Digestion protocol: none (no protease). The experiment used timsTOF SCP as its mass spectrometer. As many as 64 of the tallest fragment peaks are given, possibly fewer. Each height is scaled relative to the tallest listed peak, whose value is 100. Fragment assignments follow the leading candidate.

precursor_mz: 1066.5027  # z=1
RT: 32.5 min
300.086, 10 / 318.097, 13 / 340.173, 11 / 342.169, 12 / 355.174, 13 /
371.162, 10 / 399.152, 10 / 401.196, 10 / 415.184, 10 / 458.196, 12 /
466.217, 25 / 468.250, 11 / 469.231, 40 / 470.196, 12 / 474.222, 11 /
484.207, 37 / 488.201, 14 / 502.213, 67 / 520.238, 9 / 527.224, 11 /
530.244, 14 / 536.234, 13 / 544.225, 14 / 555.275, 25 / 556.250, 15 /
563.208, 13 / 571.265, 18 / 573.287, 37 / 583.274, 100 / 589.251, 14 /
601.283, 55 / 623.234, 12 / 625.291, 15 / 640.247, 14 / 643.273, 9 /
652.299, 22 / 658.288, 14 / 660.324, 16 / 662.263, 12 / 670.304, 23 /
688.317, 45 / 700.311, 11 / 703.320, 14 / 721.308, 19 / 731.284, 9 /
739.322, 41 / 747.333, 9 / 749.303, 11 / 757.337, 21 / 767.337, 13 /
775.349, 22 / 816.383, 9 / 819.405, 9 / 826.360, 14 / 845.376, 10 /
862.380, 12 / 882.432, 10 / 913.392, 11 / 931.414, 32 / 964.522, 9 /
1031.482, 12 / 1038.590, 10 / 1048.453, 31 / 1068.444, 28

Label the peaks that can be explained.
y5+ 466.217
y8+ 767.337
b4+ 415.184
b5+ 502.213
b6+ 601.283
b7+ 688.317
b8+ 775.349
b9+ 862.380
b5-H2O+ 484.207
b6-H2O+ 583.274
b7-H2O+ 670.304
b8-H2O+ 757.337
b10-H2O+ 931.414
a5+ 474.222
a6+ 573.287
a7+ 660.324
int. DDS-H2O 300.086
int. DDS 318.097

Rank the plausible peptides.
- ALDDSVSSSSV, secure, 99%

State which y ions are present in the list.
y5 and y8.